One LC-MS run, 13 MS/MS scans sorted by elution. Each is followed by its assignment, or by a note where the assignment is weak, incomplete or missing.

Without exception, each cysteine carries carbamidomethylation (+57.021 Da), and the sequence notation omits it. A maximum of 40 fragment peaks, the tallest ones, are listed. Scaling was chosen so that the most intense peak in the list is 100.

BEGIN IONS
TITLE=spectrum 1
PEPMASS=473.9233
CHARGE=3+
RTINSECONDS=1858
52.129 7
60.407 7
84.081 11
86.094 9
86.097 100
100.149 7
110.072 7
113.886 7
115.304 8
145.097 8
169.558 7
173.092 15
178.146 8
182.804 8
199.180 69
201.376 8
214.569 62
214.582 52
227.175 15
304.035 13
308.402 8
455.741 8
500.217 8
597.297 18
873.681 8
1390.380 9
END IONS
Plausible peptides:
- LITALQETEHHK	0.30
Assigned peaks: imm(L/I) = 86.097, a2 = 199.180, y10^2 = 597.297, int(TA) = 173.092, b2 = 227.175, imm(K-17) = 84.081, int(TA-28) = 145.097, imm(H) = 110.072

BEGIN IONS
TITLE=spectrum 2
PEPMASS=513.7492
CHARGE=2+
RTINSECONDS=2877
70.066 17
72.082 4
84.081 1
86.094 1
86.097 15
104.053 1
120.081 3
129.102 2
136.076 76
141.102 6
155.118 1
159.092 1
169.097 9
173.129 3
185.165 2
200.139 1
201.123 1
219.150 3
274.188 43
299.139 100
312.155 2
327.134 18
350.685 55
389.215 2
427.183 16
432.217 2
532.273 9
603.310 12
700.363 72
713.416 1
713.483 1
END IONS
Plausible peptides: unassigned

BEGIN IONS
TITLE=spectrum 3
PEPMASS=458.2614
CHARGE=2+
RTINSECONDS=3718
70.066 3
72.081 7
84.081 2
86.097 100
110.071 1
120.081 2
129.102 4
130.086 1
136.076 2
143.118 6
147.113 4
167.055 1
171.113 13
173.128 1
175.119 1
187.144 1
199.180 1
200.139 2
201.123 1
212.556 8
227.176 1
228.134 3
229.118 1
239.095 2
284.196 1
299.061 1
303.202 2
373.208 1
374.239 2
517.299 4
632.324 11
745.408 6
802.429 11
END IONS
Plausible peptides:
- LGLQIEDK	0.65
Assigned peaks: imm(L/I) = 86.097, b2 = 171.113, y5 = 632.324, y7 = 802.429, y6 = 745.408, a2 = 143.118, y1-18 = 129.102, y1 = 147.113, imm(K-17) = 84.081, b3 = 284.196, y6^2 = 373.208, y1-17 = 130.086

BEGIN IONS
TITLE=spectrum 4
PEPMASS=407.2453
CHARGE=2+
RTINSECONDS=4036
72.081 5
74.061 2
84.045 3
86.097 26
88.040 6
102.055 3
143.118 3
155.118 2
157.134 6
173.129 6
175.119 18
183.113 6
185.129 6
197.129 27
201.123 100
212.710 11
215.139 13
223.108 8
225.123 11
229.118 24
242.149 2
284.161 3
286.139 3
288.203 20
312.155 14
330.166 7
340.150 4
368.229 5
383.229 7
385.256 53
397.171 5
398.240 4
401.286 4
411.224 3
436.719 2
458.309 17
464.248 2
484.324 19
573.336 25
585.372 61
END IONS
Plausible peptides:
- DLTVPLR	0.85
Calculated mass: 812.4756 Da
Assigned peaks: a2 = 201.123, y5 = 585.372, y3 = 385.256, int(VP) = 197.129, imm(L/I) = 86.097, b2 = 229.118, y2 = 288.203, y4 = 484.324, y1 = 175.119, b3-18 = 312.155, int(LT) = 215.139, b3 = 330.166, a1 = 88.040, imm(V) = 72.081, y3-17 = 368.229, prec-18^2 = 398.240, b4-18 = 411.224, imm(T) = 74.061

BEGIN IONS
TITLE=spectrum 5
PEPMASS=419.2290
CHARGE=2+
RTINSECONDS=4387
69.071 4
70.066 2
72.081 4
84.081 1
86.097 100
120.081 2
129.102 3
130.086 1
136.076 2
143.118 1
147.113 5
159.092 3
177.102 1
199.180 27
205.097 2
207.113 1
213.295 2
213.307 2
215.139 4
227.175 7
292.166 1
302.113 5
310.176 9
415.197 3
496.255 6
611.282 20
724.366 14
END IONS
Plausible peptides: no reliable match

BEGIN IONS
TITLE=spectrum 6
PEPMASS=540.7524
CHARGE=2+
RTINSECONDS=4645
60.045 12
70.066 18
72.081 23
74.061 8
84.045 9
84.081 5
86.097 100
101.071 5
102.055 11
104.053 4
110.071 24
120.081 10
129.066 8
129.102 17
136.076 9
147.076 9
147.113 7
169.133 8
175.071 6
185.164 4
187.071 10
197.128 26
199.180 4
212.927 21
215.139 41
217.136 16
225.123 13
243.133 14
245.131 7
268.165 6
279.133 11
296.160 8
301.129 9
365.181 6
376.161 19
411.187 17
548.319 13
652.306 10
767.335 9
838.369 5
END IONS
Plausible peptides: no peptide assigned

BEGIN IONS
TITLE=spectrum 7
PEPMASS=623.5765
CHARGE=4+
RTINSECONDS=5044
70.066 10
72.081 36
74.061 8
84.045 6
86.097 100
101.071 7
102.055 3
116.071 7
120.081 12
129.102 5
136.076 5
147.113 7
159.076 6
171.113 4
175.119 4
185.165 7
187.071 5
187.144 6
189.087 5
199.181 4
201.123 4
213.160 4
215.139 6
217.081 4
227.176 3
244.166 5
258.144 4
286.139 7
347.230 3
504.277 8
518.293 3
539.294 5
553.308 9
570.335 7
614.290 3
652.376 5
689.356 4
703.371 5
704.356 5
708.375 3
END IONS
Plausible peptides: unidentified

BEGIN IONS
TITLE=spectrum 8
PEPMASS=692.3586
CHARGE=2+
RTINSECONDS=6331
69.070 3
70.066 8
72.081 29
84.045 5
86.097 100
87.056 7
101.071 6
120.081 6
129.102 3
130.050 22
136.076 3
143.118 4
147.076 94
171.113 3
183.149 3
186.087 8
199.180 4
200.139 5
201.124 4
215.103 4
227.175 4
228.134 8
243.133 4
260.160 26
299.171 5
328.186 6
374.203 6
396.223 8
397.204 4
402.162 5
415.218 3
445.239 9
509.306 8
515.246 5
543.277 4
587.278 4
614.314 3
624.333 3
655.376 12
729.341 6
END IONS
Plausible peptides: no peptide assigned

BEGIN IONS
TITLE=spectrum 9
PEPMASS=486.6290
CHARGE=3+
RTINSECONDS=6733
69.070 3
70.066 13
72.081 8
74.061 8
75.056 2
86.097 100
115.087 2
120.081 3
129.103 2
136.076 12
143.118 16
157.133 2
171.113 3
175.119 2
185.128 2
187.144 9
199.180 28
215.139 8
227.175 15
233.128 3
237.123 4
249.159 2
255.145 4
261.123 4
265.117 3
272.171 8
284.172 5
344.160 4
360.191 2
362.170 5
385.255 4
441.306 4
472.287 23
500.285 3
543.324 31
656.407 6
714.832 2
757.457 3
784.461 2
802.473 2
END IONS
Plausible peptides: unidentified

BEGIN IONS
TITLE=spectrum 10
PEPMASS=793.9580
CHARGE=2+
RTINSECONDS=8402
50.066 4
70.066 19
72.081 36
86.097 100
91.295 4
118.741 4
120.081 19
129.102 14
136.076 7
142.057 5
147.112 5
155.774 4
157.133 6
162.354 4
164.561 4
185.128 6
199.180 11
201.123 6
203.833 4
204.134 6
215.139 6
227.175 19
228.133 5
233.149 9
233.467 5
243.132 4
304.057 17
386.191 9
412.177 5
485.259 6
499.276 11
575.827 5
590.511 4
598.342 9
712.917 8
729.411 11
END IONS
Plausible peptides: unknown

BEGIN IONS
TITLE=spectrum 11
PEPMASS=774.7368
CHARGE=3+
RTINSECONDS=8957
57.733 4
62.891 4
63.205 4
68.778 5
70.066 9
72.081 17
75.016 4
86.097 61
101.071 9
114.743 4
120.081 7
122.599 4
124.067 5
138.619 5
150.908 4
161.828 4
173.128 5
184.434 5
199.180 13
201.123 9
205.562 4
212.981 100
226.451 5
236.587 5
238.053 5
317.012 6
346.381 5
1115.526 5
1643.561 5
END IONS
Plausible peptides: unassigned

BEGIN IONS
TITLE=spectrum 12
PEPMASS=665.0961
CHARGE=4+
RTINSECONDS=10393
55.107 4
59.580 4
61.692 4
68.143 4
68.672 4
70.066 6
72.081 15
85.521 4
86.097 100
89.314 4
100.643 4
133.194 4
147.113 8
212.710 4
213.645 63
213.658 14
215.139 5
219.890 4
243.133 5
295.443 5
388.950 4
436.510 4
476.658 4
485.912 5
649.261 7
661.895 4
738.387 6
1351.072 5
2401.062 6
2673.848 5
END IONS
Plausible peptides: no peptide assigned

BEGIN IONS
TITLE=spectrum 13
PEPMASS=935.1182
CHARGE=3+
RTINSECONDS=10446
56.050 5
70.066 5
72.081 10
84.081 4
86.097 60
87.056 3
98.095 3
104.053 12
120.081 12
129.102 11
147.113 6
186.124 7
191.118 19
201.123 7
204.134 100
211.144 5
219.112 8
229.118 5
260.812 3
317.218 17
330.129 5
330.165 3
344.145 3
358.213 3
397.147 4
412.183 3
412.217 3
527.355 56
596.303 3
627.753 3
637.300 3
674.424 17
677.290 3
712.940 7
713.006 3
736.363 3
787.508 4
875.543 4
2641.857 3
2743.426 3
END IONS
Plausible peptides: no confident match

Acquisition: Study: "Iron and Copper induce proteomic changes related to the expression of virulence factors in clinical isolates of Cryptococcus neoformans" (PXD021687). Organism: Cryptococcus neoformans VNI. The study asks how combined iron and copper exposure changes the cytoplasmic proteome of two clinical isolates of Cryptococcus neoformans var. grubii VNI with high and low pathogenicity. Each isolate was grown in minimal medium with or without 50 µM iron plus 500 µM copper, in four biological replicates, and the conditions were compared by label-free quantitative proteomics. Sample details: strain: clinical isolate 2807 (VNI); material: cytoplasmic protein extract of yeast cells; medium: minimal medium. The peptides come from proteins digested with trypsin. Instrument of acquisition: Q Exactive HF.